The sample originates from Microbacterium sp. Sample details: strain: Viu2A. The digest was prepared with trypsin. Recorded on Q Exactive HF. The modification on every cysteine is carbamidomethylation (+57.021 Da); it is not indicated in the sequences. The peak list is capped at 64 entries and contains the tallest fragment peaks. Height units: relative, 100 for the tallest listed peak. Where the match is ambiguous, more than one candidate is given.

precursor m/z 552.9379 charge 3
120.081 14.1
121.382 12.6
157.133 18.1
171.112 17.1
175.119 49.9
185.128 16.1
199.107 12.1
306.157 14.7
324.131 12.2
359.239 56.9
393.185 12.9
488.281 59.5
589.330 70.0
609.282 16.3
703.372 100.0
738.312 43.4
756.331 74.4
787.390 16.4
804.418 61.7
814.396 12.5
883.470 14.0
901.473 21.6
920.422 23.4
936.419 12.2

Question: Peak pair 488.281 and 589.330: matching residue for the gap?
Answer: It works out to 101.049, which fits threonine (T) (residue mass 101.048).

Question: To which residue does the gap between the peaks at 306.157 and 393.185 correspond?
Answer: Observed 87.028, residue mass 87.032, matched to serine (S).

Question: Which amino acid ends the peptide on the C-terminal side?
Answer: Arginine, R.

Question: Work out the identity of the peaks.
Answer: 175.119 (y1) | 359.239 (y3) | 488.281 (y4) | 589.330 (y5) | 703.372 (y6) | 804.418 (y7) | 901.473 (y8) | 306.157 (b3) | 393.185 (b4) | 756.331 (b7) | 787.390 (y7-NH3) | 883.470 (y8-H2O) | 609.282 (b6-H2O) | 738.312 (b7-H2O) | 936.419 (b9-H2O) | 157.133 (int(AI-CO)) | 171.112 (int(PT-CO)) | 185.128 (int(AI)) | 199.107 (int(PT)) | 120.081 (immonium F)

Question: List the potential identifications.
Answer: PAHSFSEPTNTEAIR (99%)

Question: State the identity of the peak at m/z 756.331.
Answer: The signal at m/z 756.331 is annotated b7: the first 7 residues (PAHSFSE), charge 1+.

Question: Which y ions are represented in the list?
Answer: y1, y3, y4, y5, y6, y7 and y8.